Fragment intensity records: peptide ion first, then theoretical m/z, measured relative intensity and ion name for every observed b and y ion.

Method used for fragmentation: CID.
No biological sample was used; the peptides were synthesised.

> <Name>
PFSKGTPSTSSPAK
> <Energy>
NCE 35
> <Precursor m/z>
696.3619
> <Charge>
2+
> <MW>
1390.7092
mz 218.150 | RelativeIntensity 17 | annotation y2
mz 245.128 | RelativeIntensity 84 | annotation b2
mz 315.203 | RelativeIntensity 128 | annotation y3
mz 332.160 | RelativeIntensity 158 | annotation b3
mz 339.177 | RelativeIntensity 12 | annotation y7++
mz 358.192 | RelativeIntensity 3 | annotation b7++
mz 402.235 | RelativeIntensity 54 | annotation y4
mz 452.232 | RelativeIntensity 1 | annotation b9++
mz 460.255 | RelativeIntensity 196 | annotation b4
mz 489.267 | RelativeIntensity 36 | annotation y5
mz 495.748 | RelativeIntensity 3 | annotation b10++
mz 517.277 | RelativeIntensity 39 | annotation b5
mz 530.785 | RelativeIntensity 42 | annotation y11++
mz 539.264 | RelativeIntensity 7 | annotation b11++
mz 574.301 | RelativeIntensity 355 | annotation y12++
mz 587.791 | RelativeIntensity 4 | annotation b12++
mz 590.314 | RelativeIntensity 38 | annotation y6
mz 618.325 | RelativeIntensity 282 | annotation b6
mz 623.309 | RelativeIntensity 19 | annotation b13++
mz 647.836 | RelativeIntensity 199 | annotation y13++
mz 677.346 | RelativeIntensity 44 | annotation y7
mz 715.377 | RelativeIntensity 8 | annotation b7
mz 774.399 | RelativeIntensity 714 | annotation y8
mz 802.409 | RelativeIntensity 14 | annotation b8
mz 875.447 | RelativeIntensity 145 | annotation y9
mz 903.457 | RelativeIntensity 27 | annotation b9
mz 932.468 | RelativeIntensity 999 | annotation y10
mz 990.489 | RelativeIntensity 36 | annotation b10
mz 1060.563 | RelativeIntensity 178 | annotation y11
mz 1077.521 | RelativeIntensity 122 | annotation b11
mz 1147.595 | RelativeIntensity 284 | annotation y12
mz 1174.574 | RelativeIntensity 1 | annotation b12
mz 1245.611 | RelativeIntensity 38 | annotation b13
mz 1294.664 | RelativeIntensity 9 | annotation y13
END

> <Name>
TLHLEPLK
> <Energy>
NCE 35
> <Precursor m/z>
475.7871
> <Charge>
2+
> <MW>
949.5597
mz 147.113 | RelativeIntensity 16 | annotation y1
mz 215.139 | RelativeIntensity 26 | annotation b2
mz 233.145 | RelativeIntensity 1 | annotation b4++
mz 260.197 | RelativeIntensity 4 | annotation y2
mz 297.666 | RelativeIntensity 1 | annotation b5++
mz 300.192 | RelativeIntensity 1 | annotation y5++
mz 346.192 | RelativeIntensity 2 | annotation b6++
mz 352.198 | RelativeIntensity 121 | annotation b3
mz 357.250 | RelativeIntensity 89 | annotation y3
mz 368.721 | RelativeIntensity 999 | annotation y6++
mz 402.734 | RelativeIntensity 5 | annotation b7++
mz 425.263 | RelativeIntensity 35 | annotation y7++
mz 465.282 | RelativeIntensity 31 | annotation b4
mz 486.292 | RelativeIntensity 31 | annotation y4
mz 594.325 | RelativeIntensity 75 | annotation b5
mz 599.376 | RelativeIntensity 159 | annotation y5
mz 691.377 | RelativeIntensity 5 | annotation b6
mz 736.435 | RelativeIntensity 206 | annotation y6
mz 804.461 | RelativeIntensity 57 | annotation b7
mz 849.519 | RelativeIntensity 1 | annotation y7
END

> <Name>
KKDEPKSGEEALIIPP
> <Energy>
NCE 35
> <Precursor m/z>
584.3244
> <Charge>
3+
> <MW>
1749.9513
mz 213.123 | RelativeIntensity 165 | annotation y2
mz 251.137 | RelativeIntensity 7 | annotation b4++
mz 257.197 | RelativeIntensity 6 | annotation b2
mz 326.207 | RelativeIntensity 13 | annotation y3
mz 363.711 | RelativeIntensity 5 | annotation b6++
mz 372.224 | RelativeIntensity 12 | annotation b3
mz 407.227 | RelativeIntensity 18 | annotation b7++
mz 439.292 | RelativeIntensity 16 | annotation y4
mz 500.259 | RelativeIntensity 32 | annotation b9++
mz 501.267 | RelativeIntensity 25 | annotation b4
mz 552.376 | RelativeIntensity 133 | annotation y5
mz 598.320 | RelativeIntensity 24 | annotation b5
mz 600.299 | RelativeIntensity 9 | annotation b11++
mz 623.413 | RelativeIntensity 8 | annotation y6
mz 625.853 | RelativeIntensity 12 | annotation y12++
mz 690.374 | RelativeIntensity 17 | annotation y13++
mz 713.383 | RelativeIntensity 79 | annotation b13++
mz 726.414 | RelativeIntensity 24 | annotation b6
mz 747.888 | RelativeIntensity 6 | annotation y14++
mz 769.925 | RelativeIntensity 999 | annotation b14++
mz 811.935 | RelativeIntensity 18 | annotation y15++
mz 813.446 | RelativeIntensity 8 | annotation b7
mz 818.451 | RelativeIntensity 147 | annotation b15++
mz 870.468 | RelativeIntensity 3 | annotation b8
mz 881.498 | RelativeIntensity 5 | annotation y8
mz 938.519 | RelativeIntensity 38 | annotation y9
mz 999.511 | RelativeIntensity 4 | annotation b9
mz 1025.551 | RelativeIntensity 1 | annotation y10
mz 1153.646 | RelativeIntensity 8 | annotation y11
mz 1199.590 | RelativeIntensity 1 | annotation b11
mz 1312.674 | RelativeIntensity 1 | annotation b12
END

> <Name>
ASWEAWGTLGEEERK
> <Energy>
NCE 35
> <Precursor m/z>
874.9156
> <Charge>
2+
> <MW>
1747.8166
mz 303.214 | RelativeIntensity 92 | annotation y2
mz 345.156 | RelativeIntensity 16 | annotation b3
mz 432.257 | RelativeIntensity 105 | annotation y3
mz 474.198 | RelativeIntensity 57 | annotation b4
mz 545.235 | RelativeIntensity 107 | annotation b5
mz 561.299 | RelativeIntensity 179 | annotation y4
mz 602.801 | RelativeIntensity 57 | annotation y10++
mz 638.320 | RelativeIntensity 188 | annotation y11++
mz 690.342 | RelativeIntensity 94 | annotation y5
mz 702.841 | RelativeIntensity 195 | annotation y12++
mz 731.315 | RelativeIntensity 171 | annotation b6
mz 747.363 | RelativeIntensity 503 | annotation y6
mz 788.336 | RelativeIntensity 78 | annotation b7
mz 795.881 | RelativeIntensity 461 | annotation y13++
mz 801.863 | RelativeIntensity 91 | annotation b14++
mz 839.397 | RelativeIntensity 126 | annotation y14++
mz 860.447 | RelativeIntensity 260 | annotation y7
mz 889.384 | RelativeIntensity 32 | annotation b8
mz 961.495 | RelativeIntensity 228 | annotation y8
mz 1002.468 | RelativeIntensity 35 | annotation b9
mz 1018.516 | RelativeIntensity 999 | annotation y9
mz 1059.489 | RelativeIntensity 36 | annotation b10
mz 1188.532 | RelativeIntensity 43 | annotation b11
mz 1204.596 | RelativeIntensity 681 | annotation y10
mz 1275.633 | RelativeIntensity 380 | annotation y11
mz 1317.575 | RelativeIntensity 17 | annotation b12
mz 1404.675 | RelativeIntensity 94 | annotation y12
mz 1446.617 | RelativeIntensity 38 | annotation b13
mz 1590.755 | RelativeIntensity 15 | annotation y13
mz 1602.718 | RelativeIntensity 72 | annotation b14
END

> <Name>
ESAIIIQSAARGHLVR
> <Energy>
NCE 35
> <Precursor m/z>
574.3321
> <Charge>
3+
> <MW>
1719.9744
mz 175.119 | RelativeIntensity 11 | annotation y1
mz 194.139 | RelativeIntensity 1 | annotation y3++
mz 217.082 | RelativeIntensity 7 | annotation b2
mz 274.187 | RelativeIntensity 3 | annotation y2
mz 288.119 | RelativeIntensity 63 | annotation b3
mz 291.180 | RelativeIntensity 1 | annotation y5++
mz 369.230 | RelativeIntensity 17 | annotation y6++
mz 387.271 | RelativeIntensity 13 | annotation y3
mz 401.203 | RelativeIntensity 28 | annotation b4
mz 404.749 | RelativeIntensity 27 | annotation y7++
mz 440.267 | RelativeIntensity 38 | annotation y8++
mz 483.783 | RelativeIntensity 73 | annotation y9++
mz 514.287 | RelativeIntensity 27 | annotation b5
mz 524.330 | RelativeIntensity 25 | annotation y4
mz 547.812 | RelativeIntensity 226 | annotation y10++
mz 581.352 | RelativeIntensity 35 | annotation y5
mz 599.333 | RelativeIntensity 4 | annotation b12++
mz 604.355 | RelativeIntensity 826 | annotation y11++
mz 627.371 | RelativeIntensity 10 | annotation b6
mz 660.897 | RelativeIntensity 999 | annotation y12++
mz 667.862 | RelativeIntensity 16 | annotation b13++
mz 717.439 | RelativeIntensity 208 | annotation y13++
mz 724.404 | RelativeIntensity 45 | annotation b14++
mz 737.453 | RelativeIntensity 13 | annotation y6
mz 752.957 | RelativeIntensity 134 | annotation y14++
mz 755.430 | RelativeIntensity 52 | annotation b7
mz 773.939 | RelativeIntensity 39 | annotation b15++
mz 796.473 | RelativeIntensity 26 | annotation y15++
mz 808.490 | RelativeIntensity 6 | annotation y7
mz 842.462 | RelativeIntensity 3 | annotation b8
mz 879.527 | RelativeIntensity 2 | annotation y8
mz 913.499 | RelativeIntensity 3 | annotation b9
mz 966.559 | RelativeIntensity 4 | annotation y9
mz 984.536 | RelativeIntensity 2 | annotation b10
mz 1094.618 | RelativeIntensity 1 | annotation y10
mz 1320.786 | RelativeIntensity 1 | annotation y12
mz 1334.718 | RelativeIntensity 2 | annotation b13
END